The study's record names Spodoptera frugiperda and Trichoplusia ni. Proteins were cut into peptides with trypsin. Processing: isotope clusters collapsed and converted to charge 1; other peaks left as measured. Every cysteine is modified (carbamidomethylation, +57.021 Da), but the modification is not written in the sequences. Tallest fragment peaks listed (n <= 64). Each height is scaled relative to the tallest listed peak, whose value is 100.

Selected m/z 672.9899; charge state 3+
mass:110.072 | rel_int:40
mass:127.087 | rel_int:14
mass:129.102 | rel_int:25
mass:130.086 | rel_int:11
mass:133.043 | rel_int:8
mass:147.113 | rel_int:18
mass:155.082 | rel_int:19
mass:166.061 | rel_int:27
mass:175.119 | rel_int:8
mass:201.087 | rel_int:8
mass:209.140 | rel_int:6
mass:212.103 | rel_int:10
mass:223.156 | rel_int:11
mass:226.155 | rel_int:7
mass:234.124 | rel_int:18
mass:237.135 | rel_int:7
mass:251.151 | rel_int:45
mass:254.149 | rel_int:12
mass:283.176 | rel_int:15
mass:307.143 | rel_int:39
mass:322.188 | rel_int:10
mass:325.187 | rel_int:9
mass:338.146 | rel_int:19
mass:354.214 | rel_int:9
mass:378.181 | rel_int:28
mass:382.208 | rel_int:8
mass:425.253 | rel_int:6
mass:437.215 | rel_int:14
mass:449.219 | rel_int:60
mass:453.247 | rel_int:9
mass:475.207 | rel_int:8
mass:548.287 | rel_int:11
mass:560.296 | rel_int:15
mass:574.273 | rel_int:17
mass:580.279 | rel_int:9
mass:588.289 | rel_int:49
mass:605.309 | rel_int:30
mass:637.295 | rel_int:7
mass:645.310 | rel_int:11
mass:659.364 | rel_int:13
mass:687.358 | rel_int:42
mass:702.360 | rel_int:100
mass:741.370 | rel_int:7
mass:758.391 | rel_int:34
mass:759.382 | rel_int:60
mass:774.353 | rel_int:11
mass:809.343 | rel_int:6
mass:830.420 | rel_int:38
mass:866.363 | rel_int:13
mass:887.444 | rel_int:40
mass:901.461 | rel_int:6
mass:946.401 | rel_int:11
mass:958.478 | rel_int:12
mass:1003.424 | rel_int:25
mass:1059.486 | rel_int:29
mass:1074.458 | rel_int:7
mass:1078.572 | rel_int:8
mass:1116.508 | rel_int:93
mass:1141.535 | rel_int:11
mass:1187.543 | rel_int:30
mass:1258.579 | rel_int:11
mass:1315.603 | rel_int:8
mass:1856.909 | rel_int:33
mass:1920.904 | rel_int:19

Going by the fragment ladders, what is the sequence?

Precursor m/z 672.9899, charge 3+, neutral mass 2015.948 Da.

y ions read from the C-terminal end; the starting point is water plus a proton (19.018):
y1 147.113: +128.095 = K
y2 307.143: +160.030 = C(+57.02)
y3 378.181: +71.038 = A
y4 449.219: +71.038 = A
y5 548.287: +99.068 = V
y6 605.309: +57.022 = G
y7 702.360: +97.051 = P
y8 759.382: +57.022 = G
y9 830.420: +71.038 = A
y10 901.461: +71.041 = A
y11 958.478: +57.017 = G
The whole peptide (MH+) lies 1058.48 above the last y ion, matching residues not identified by this step

Series: b; read from: N-terminus; start: a proton (1.007):
b2 251.151: +250.144 = a gap, perhaps H + L/I
b3 322.188: +71.037 = A
b5 588.289: +266.101 = a gap, perhaps E + H
b6 687.358: +99.069 = V
b7 758.391: +71.033 = A
b8 887.444: +129.053 = E
b10 1059.486: +172.042 = a gap, perhaps D + G
b11 1116.508: +57.022 = G
b12 1187.543: +71.035 = A
b13 1258.579: +71.036 = A
b14 1315.603: +57.024 = G

What the steps support is (250.144 Da)A(266.101 Da)VAE(172.042 Da)GAAGPGVAACK; they leave the rest open.

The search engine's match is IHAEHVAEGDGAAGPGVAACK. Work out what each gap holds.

Gap 250.144 -> IH (250.143)
Gap 266.101 -> EH (266.102)
Gap 172.042 -> GD (172.048)
Peptide mass: 2015.948 Da (calculated).

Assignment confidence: 99%
Labelled peaks: imm(H) at 110.072 | internal-GP-CO at 127.087 | y1-H2O+ at 129.102 | y1-NH3+ at 130.086 | imm(C(cam)) at 133.043 | y1+ at 147.113 | internal-GP at 155.082 | internal-AE at 201.087 | internal-HV-CO at 209.140 | internal-GPG at 212.103 | a2+ at 223.156 | internal-HV at 237.135 | b2+ at 251.151 | internal-PGV at 254.149 | y2+ at 307.143 | b3+ at 322.188 | internal-PGVA at 325.187 | internal-HAE at 338.146 | y3+ at 378.181 | internal-AEHV at 437.215 | y4+ at 449.219 | internal-HAEH at 475.207 | y5+ at 548.287 | a5+ at 560.296 | b5+ at 588.289 | y6+ at 605.309 | a6+ at 659.364 | b6+ at 687.358 | y7+ at 702.360 | b7+ at 758.391 | y8+ at 759.382 | y9+ at 830.420 | b8+ at 887.444 | y10+ at 901.461 | y11+ at 958.478 | b10+ at 1059.486 | b11+ at 1116.508 | b12+ at 1187.543 | b13+ at 1258.579 | b14+ at 1315.603